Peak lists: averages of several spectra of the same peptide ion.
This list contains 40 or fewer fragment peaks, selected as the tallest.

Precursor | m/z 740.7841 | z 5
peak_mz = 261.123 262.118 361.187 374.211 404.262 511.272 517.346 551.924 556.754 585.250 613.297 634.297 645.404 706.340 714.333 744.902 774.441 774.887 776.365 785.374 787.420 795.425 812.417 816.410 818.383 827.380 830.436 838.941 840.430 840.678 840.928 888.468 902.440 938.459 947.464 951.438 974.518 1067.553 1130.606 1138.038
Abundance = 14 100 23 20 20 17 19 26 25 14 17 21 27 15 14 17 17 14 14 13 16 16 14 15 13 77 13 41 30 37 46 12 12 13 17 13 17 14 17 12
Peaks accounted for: y3 (404.262), y4 (517.346), y5 (645.404), y6 (774.441), y9 (1130.606), y12^2 (744.902), y13^2 (795.425), y14^2 (838.941), y17^2 (974.518), y18^2 (1067.553), b24^3 (938.459), y14-NH3^2 (830.436), b13-H2O^2 (774.887), b16-NH3^2 (947.464)
Likeliest peptide: EVLPPQHNC(cam)LHQLWSALSTTEKDQLEQITRK
Probability: 90%
Calculated monoisotopic mass: 3698.8839 Da
Share of listed intensity explained: 29%

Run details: Species of origin: Escherichia coli. Fragmentation = HCD.